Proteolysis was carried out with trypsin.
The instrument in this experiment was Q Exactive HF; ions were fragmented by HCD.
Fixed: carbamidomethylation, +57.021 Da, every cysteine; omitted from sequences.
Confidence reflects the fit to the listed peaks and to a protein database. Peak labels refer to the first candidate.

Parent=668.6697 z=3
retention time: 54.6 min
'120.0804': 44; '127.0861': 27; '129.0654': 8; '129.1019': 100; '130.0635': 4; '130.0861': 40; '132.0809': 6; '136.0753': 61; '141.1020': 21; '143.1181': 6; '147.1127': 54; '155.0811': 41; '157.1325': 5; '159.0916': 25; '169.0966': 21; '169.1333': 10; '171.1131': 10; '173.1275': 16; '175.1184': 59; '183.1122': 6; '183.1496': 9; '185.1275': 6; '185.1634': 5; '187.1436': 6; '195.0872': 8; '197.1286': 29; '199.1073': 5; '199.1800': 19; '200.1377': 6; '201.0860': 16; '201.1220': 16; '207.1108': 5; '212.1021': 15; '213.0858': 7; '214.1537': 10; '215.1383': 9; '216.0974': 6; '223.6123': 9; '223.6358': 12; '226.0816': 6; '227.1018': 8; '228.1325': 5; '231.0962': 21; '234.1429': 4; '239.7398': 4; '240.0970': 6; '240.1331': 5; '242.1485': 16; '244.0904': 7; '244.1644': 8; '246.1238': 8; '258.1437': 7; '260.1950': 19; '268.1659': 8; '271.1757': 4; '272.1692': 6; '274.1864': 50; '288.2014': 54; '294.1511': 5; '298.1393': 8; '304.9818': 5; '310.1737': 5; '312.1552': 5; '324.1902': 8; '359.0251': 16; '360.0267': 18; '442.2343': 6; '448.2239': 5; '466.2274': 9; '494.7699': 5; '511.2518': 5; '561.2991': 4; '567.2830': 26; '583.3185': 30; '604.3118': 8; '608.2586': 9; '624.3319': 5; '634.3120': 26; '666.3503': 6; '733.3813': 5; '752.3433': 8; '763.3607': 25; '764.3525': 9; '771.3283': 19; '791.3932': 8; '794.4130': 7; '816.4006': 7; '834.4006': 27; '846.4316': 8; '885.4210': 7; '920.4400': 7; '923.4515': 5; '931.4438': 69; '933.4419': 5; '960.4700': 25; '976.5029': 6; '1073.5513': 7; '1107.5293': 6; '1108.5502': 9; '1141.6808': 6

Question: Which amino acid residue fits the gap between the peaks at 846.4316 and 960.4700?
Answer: Observed difference: 114.0384. Matching residue: asparagine (N). Residue mass: 114.0429.

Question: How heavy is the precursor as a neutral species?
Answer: Result 2002.987 Da; calc: (m/z − 1.00728) × 3.

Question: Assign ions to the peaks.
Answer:
y1	175.1184
y2	288.2014
y6	634.3120
y7	763.3607
y8	834.4006
y9	931.4438
y9^2+	466.2274
b6	604.3118
b8	846.4316
b9	960.4700
b10	1073.5513
y2-NH3	271.1757
y8-H2O	816.4006
int. PGL	268.1659
int. PAE	298.1393
int. PGLEN	511.2518
int. PGLENL	624.3319
imm(F)	120.0804

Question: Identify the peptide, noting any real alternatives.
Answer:
#1 KFSSPGLENLPAEGSSDLR | 99%

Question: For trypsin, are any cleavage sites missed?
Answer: Yes; the enzyme missed 1, after K1.